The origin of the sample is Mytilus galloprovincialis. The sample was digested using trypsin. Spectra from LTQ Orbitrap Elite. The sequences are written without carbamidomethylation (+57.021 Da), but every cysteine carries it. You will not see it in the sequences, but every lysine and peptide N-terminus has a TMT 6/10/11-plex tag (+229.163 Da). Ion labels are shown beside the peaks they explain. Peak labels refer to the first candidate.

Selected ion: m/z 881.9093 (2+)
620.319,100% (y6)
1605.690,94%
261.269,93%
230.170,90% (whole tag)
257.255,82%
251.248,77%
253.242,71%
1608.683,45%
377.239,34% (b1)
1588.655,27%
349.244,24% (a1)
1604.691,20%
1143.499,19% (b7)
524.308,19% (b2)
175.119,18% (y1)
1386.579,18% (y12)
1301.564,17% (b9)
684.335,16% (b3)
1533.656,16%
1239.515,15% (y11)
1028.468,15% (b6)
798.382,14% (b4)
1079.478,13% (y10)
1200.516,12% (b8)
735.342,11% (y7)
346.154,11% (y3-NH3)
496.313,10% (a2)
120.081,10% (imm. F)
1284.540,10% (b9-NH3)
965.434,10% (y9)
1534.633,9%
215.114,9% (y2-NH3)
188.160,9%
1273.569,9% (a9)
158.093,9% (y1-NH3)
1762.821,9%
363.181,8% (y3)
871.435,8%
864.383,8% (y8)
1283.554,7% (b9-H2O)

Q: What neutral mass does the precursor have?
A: The expression (m/z − 1.00728) × 2 evaluates to 1761.804 Da.

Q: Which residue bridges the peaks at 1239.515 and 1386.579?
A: The gap comes to 147.064. The residue that fits is phenylalanine (F), residue mass 147.068.

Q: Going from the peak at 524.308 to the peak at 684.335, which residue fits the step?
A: Spacing 160.027 -> cysteine (C) with carbamidomethylation, residue mass 160.031.

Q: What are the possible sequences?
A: FFCNTEDGTVMGR
Estimated confidence: 0.99
Also possible: none close